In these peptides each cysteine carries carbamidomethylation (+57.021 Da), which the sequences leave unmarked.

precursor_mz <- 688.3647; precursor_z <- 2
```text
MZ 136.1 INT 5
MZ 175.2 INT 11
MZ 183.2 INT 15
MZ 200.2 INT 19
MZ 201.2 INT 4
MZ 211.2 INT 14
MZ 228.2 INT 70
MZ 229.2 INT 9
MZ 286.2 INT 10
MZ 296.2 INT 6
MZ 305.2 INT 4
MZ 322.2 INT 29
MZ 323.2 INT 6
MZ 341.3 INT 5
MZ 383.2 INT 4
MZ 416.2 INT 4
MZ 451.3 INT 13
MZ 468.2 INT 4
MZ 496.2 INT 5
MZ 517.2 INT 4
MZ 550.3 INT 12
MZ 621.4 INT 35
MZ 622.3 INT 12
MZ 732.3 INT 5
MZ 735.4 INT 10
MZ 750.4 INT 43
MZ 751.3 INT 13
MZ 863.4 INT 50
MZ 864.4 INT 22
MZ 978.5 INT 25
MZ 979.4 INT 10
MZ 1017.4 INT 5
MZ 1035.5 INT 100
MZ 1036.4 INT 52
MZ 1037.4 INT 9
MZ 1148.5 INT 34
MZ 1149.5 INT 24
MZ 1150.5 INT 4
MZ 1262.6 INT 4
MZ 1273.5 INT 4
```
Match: LNIGDLEAVEFR
Confidence in the match: 0.99
Modifications: none | Elemental formula: C61H98N16O20 | Calculated mass: 1374.7143 Da | Mass error: +0.4 ppm | Backbone bonds with an ion: 11 of 11 | Measured neutral mass: 1374.715 Da | Order not shown by the fragments: none
Fragment assignments:
```text
MZ 136.1 INT 5 unknown
MZ 175.2 INT 11 y1
MZ 183.2 INT 15 unknown
MZ 200.2 INT 19 a2
MZ 201.2 INT 4 unknown
MZ 211.2 INT 14 b2-NH3
MZ 228.2 INT 70 b2
MZ 229.2 INT 9 unknown
MZ 286.2 INT 10 unknown
MZ 296.2 INT 6 unknown
MZ 305.2 INT 4 y2-NH3
MZ 322.2 INT 29 y2
MZ 323.2 INT 6 unknown
MZ 341.3 INT 5 b3
MZ 383.2 INT 4 unknown
MZ 416.2 INT 4 unknown
MZ 451.3 INT 13 y3
MZ 468.2 INT 4 unknown
MZ 496.2 INT 5 b5-NH3
MZ 517.2 INT 4 unknown
MZ 550.3 INT 12 y4
MZ 621.4 INT 35 y5
MZ 622.3 INT 12 y5+i
MZ 732.3 INT 5 y6-H2O
MZ 735.4 INT 10 unknown
MZ 750.4 INT 43 y6
MZ 751.3 INT 13 y6+i
MZ 863.4 INT 50 y7
MZ 864.4 INT 22 y7+i
MZ 978.5 INT 25 y8
MZ 979.4 INT 10 y8+i
MZ 1017.4 INT 5 y9-H2O
MZ 1035.5 INT 100 y9
MZ 1036.4 INT 52 y9+i
MZ 1037.4 INT 9 unknown
MZ 1148.5 INT 34 y10
MZ 1149.5 INT 24 y10+i
MZ 1150.5 INT 4 unknown
MZ 1262.6 INT 4 y11
MZ 1273.5 INT 4 unknown
```

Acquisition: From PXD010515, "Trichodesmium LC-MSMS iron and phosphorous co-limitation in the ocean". Origin (species): Trichodesmium erythraeum IMS101. Recorded for this sample: strain: IMS101. Digestion was done with trypsin. The instrument in this experiment was Orbitrap Fusion. MS2 resolution: low (0.5 m/z tolerance).